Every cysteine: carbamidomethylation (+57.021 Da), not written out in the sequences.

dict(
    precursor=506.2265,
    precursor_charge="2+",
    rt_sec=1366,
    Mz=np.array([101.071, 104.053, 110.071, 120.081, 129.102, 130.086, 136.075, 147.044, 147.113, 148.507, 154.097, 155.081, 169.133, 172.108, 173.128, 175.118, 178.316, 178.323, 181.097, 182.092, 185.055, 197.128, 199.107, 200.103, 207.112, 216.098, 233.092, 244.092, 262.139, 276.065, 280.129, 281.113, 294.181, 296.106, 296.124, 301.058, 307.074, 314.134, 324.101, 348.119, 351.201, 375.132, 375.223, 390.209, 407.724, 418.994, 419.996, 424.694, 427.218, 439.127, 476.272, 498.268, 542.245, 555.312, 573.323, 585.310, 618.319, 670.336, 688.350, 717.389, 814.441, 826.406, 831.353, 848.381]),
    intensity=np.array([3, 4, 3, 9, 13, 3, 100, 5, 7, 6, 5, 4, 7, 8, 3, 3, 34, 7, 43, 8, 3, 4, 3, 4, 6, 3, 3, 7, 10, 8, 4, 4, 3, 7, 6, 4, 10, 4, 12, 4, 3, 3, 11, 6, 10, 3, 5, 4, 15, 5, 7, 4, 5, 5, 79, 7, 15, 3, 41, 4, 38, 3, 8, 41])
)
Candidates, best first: {"YCDPTLDK": "almost certain, 99%"}
Elemental formula: C43H66N10O16S
Monoisotopic mass: 1010.4379 Da
Precursor mass error: +0.5 ppm
Intensity explained: 62%
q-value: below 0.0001
Residues the ladder does not order: none
Annotated peaks: y1-18 at 129.102; y1-17 at 130.086; imm. Y at 136.075; y1 at 147.113; int PT-18 at 181.097; int PT at 199.107; y2 at 262.139; int CD at 276.065; a2 at 296.106; int DPT-18 at 296.124; int DPT at 314.134; b2 at 324.101; y3 at 375.223; y7^2 at 424.694; int DPTL at 427.218; b3 at 439.127; y4 at 476.272; y5-18 at 555.312; y5 at 573.323; y6-18 at 670.336; y6 at 688.350; y7-17 at 831.353; y7 at 848.381

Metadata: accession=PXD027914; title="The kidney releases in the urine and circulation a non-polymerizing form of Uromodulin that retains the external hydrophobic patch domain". Experimental condition: organism: Homo sapiens; method: Orbitrap Fusion Lumos, trypsin digest, EThcD. enzyme=trypsin. Which fragmentation method? HCD.